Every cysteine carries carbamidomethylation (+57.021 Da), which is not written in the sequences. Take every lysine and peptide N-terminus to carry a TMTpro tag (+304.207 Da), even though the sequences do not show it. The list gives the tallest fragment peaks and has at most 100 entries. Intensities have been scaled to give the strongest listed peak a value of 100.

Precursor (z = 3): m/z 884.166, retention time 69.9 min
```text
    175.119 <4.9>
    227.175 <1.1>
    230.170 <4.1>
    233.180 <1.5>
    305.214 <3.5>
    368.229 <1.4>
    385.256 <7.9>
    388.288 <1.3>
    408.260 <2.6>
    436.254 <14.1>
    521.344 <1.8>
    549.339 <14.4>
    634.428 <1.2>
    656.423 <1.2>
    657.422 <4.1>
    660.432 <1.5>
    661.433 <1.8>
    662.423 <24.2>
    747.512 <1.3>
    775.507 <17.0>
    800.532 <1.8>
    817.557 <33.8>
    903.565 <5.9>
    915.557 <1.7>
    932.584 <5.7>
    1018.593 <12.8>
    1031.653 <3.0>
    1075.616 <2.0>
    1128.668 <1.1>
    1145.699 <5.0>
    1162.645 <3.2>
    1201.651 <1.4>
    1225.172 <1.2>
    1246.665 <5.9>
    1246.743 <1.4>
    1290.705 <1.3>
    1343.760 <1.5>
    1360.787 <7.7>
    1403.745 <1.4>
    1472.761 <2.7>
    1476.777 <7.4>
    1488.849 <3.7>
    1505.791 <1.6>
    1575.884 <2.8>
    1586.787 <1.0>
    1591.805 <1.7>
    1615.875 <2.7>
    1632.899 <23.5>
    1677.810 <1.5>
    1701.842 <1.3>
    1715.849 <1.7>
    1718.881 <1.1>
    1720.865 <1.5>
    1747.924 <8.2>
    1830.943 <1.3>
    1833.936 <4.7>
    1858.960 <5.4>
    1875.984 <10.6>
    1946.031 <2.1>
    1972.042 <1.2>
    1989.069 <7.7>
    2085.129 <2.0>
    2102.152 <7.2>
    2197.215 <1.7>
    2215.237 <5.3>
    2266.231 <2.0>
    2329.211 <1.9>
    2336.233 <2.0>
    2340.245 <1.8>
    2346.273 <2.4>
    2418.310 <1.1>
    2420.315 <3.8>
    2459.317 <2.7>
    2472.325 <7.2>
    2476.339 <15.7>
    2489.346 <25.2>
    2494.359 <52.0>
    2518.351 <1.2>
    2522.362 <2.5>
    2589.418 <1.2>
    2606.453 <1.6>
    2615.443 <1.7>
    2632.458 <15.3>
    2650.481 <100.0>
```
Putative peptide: MILIQDGSQNTNVDKPLR (confidence 99%)
Elemental formula: C102[13C]14H198N28[15N]4O35S; Calculated monoisotopic mass: 2649.4769 Da; Share of listed intensity explained: 67%; Backbone bonds with an ion: 16 of 17; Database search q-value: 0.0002; Protein match: Far upstream element-binding protein 2 (Khsrp, Q99PF5); Residues: 268-285; Residues the ladder does not order: P16-L17
Fragment ions:
* 175.119 = y1
* 227.175 = int(IL)
* 305.214 = cleaved tag
* 368.229 = y3-17
* 385.256 = y3
* 408.260 = a1
* 436.254 = b1
* 521.344 = a2
* 549.339 = b2
* 634.428 = a3
* 662.423 = b3
* 747.512 = a4
* 775.507 = b4
* 800.532 = y4-17
* 817.557 = y4
* 903.565 = b5
* 915.557 = y5-17
* 932.584 = y5
* 1018.593 = b6
* 1031.653 = y6
* 1075.616 = b7
* 1128.668 = y7-17
* 1145.699 = y7
* 1162.645 = b8
* 1246.743 = y8
* 1290.705 = b9
* 1343.760 = y9-17
* 1360.787 = y9
* 1488.849 = y10
* 1505.791 = b11
* 1575.884 = y11
* 1615.875 = y12-17
* 1632.899 = y12
* 1747.924 = y13
* 1833.936 = b14
* 1858.960 = y14-17
* 1875.984 = y14
* 1972.042 = y15-17
* 1989.069 = y15
* 2085.129 = y16-17
* 2102.152 = y16
* 2197.215 = y17-18
* 2215.237 = y17
* 2266.231 = b15
* 2346.273 = b16-17
* 2650.481 = precursor

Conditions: The sample derives from Rattus norvegicus. Conditions of this sample: material: hippocampus; time: young adult (8 weeks old at start); tmt mix: ethanol gavage and water gavage rats; fraction: 11. Proteolysis: trypsin. Mass spectrometer: Q Exactive HF.